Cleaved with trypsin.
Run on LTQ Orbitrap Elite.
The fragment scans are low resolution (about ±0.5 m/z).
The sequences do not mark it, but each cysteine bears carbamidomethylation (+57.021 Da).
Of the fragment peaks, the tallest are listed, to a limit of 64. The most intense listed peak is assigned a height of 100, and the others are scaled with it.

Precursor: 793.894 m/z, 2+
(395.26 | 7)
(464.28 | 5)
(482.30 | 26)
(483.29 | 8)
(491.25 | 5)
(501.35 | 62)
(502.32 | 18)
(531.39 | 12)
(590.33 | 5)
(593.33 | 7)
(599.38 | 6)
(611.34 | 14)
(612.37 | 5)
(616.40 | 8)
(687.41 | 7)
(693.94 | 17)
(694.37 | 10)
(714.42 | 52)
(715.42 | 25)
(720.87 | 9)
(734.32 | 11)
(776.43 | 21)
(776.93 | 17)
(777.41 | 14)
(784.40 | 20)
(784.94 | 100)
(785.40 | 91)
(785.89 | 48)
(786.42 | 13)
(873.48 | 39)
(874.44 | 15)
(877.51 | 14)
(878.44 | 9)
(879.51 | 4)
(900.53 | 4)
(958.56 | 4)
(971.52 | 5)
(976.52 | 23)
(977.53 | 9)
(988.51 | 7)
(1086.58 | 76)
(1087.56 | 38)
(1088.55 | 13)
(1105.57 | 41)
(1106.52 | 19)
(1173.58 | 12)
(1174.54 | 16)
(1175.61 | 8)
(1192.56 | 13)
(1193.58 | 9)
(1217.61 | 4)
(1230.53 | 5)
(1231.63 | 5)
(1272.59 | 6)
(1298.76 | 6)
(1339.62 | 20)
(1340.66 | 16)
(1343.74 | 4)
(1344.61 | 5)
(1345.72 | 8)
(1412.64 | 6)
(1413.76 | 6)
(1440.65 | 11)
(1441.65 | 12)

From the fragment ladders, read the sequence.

The precursor at m/z 793.894 with charge 2+ has a neutral mass of 1585.773 Da.

y fragments, read from the C-terminus, starting with one water and one proton (19.018):
y 395.26: +376.24 = a stretch that the mass alone does not identify
y 482.30: +87.04 = S
y 611.34: +129.04 = E
y 873.48: +262.14 = perhaps D + F, or D + M(+15.99), or M + M, or V + Y (order unknown)
y 988.51: +115.03 = D
y 1173.58: +185.07 = perhaps A + N, or G + K/Q (order unknown)
y 1272.59: +99.01 = V
Remainder from the last y ion to MH+: 314.19 = perhaps K/Q + W (order unknown)

b ions in order from the N-terminus, measured from a proton (1.007):
b 599.38: +598.37 = a stretch that the mass alone does not identify
b 714.42: +115.04 = D
b 877.51: +163.09 = Y
b 976.52: +99.01 = V
b 1105.57: +129.05 = E
b 1192.56: +86.99 = S
b 1339.62: +147.06 = F
b 1440.65: +101.03 = T
Delta (MH+ - H2O - last b): 128.12 = K/Q

From these steps alone: <gap 314.19>V<gap 185.07>DYVESFT(K/Q).

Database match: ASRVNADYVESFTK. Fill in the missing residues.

The gap of 314.19 is ASR, calculated 314.170.
The gap of 185.07 is NA, calculated 185.080.
The peptide's calculated mass is 1585.774 Da.

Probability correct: 99%
Explained peaks:
ion	m/z
parent-H2O++	784.94
b(7)	714.42
b(10)	1105.57
y(7)	873.48
y(4)	482.30
b(7) 13C	715.42
b(9)	976.52
b(12)	1339.62
b(10) 13C	1106.52
b(12) 13C	1340.66
b(11)-H2O	1174.54
y(7) 13C	874.44
b(8)	877.51
y(5)	611.34
b(11)	1192.56
b(13) 13C	1441.65
y(10)	1173.58
b(13)	1440.65
b(9) 13C	977.53
b(13)++	720.87
b(8) 13C	878.44
b(11) 13C	1193.58
y(4) 13C	483.29
y(8)	988.51
y(5)-H2O	593.33
y(3)	395.26
b(6)	599.38
a(13)	1412.64
y(11)	1272.59
y(5) 13C	612.37
y(8)-NH3	971.52
y(4)-H2O	464.28
b(9)-H2O	958.56